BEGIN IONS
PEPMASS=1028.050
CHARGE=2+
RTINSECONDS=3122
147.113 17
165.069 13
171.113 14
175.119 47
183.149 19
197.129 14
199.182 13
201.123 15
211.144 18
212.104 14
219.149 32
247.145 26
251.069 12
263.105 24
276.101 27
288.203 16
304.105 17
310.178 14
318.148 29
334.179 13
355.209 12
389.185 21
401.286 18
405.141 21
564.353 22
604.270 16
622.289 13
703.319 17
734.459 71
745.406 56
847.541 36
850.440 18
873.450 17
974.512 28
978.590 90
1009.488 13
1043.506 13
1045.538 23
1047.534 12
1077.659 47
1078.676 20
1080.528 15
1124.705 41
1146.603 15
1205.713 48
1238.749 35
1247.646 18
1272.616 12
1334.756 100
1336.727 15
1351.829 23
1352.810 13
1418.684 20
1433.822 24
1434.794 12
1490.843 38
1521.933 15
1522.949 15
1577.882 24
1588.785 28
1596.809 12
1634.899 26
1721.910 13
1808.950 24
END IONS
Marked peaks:
ion	m/z
y1	175.119
y2	288.203
y3	401.286
y4	564.353
y6	734.459
y7	847.541
y8	978.590
y9	1077.659
y10	1205.713
y11	1334.756
y12	1433.822
y13	1490.843
y14	1577.882
y15	1634.899
y16	1721.910
y17	1808.950
b2	247.145
b3	334.179
b7	622.289
b7-H2O	604.270
a2	219.149
internal LG	171.113
Potential peptides:
* VFSSGSGVEQVMLGLYIIR (prob. 0.99)
PTMs: none
Elemental formula: C93H151N23O27S
Matched intensity: 48%
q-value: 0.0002
Source protein: U6 snRNA-associated Sm-like protein LSm8 (LSM8, A0A3M6UVH5)
Residues: 45-63

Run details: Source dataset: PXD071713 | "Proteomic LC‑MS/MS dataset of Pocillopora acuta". The sample was prepared from Pocillopora acuta. Sample conditions: material: whole larvae (pool of 10); time: planula larva. The protein sample was treated with trypsin for digestion. Fragmentation was carried out by HCD, with Q Exactive HF as the instrument.